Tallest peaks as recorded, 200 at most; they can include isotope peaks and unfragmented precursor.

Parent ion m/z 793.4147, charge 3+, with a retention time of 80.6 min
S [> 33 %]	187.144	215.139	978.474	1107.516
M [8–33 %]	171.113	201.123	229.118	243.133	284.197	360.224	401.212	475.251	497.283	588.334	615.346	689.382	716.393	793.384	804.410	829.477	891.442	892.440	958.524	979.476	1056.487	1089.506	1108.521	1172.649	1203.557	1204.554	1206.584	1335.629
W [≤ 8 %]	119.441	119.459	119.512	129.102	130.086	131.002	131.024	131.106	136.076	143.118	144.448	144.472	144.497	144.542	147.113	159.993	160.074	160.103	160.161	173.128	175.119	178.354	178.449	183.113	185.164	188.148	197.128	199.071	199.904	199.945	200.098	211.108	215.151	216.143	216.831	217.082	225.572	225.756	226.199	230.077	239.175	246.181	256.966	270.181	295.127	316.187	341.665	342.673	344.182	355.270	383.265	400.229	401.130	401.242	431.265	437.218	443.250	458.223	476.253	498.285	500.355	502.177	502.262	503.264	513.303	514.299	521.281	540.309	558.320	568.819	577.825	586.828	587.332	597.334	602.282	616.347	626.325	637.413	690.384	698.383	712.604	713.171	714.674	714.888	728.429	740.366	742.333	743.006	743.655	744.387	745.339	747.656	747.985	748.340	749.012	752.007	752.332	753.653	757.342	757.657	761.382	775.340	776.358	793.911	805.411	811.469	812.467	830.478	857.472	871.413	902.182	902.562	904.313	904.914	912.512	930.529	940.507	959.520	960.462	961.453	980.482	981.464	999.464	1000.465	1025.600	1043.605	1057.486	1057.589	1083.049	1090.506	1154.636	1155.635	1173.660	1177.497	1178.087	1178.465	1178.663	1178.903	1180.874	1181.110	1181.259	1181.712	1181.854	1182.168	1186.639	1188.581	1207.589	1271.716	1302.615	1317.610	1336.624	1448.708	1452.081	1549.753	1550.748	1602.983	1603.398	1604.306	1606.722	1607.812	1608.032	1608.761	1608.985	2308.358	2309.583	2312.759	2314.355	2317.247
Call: TLTGK[+114.0429]TITLEVESSDTIDNVK (very strong)
Molecular formula: C100H172N26O40
Calculated mass: 2377.2224 Da
Error: -0.1 ppm
Intensity explained: 60%
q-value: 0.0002
Observed mass: 2377.222 Da
Fragment ions:
129.102: y1-H2O
130.086: y1-NH3
147.113: y1
187.144: a2
188.148: a2 isotope
197.128: b2-H2O
199.071: internal-ES-H2O
201.123: internal-EV-CO
211.108: internal-EV-H2O
215.139: b2
216.143: b2 isotope
217.082: internal-ES
229.118: internal-EV
230.077: internal-DN
243.133: internal-LE
246.181: y2
316.187: b3
344.182: internal-TLE
360.224: y3
401.212: internal-TGK[+114.0429]
437.218: y8-H2O++
443.250: internal-TLEV
458.223: y4-NH3
475.251: y4
476.253: y4 isotope
502.262: internal-TGK[+114.0429]T
503.264: internal-TGK[+114.0429]T isotope
513.303: b9-H2O++
514.299: internal-LTGK[+114.0429]
577.825: b10-H2O++
586.828: b10++
587.332: b10++ isotope
588.334: y5
597.334: b5-H2O
615.346: b5
616.347: b5 isotope
689.382: y6
690.384: y6 isotope
698.383: b6-H2O
716.393: b6
804.410: y7
805.411: y7 isotope
811.469: b7-H2O
812.467: b7-H2O isotope
829.477: b7
830.478: b7 isotope
891.442: y8
892.440: y8 isotope
912.512: b8-H2O
930.529: b8
960.462: y9-H2O
961.453: y9-NH3
978.474: y9
979.476: y9 isotope
980.482: y9 2nd isotope
1025.600: b9-H2O
1043.605: b9
1089.506: y10-H2O
1090.506: y10-H2O isotope
1107.516: y10
1108.521: y10 isotope
1154.636: b10-H2O
1155.635: b10-H2O isotope
1172.649: b10
1173.660: b10 isotope
1188.581: y11-H2O
1206.584: y11
1207.589: y11 isotope
1271.716: b11
1317.610: y12-H2O
1335.629: y12
1336.624: y12 isotope
1448.708: y13
1549.753: y14
1550.748: y14 isotope

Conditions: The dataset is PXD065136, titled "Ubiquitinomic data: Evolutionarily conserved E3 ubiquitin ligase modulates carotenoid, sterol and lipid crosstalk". Sample source (organism): Phaffia rhodozyma. Sample conditions: strain: CBS 6938; material: cells; time: 12 h culture; extract: K-ε-GG ubiquitin remnant peptide enrichment. Digestion enzyme: trypsin. Instrument = Q Exactive HF-X; fragmentation = HCD.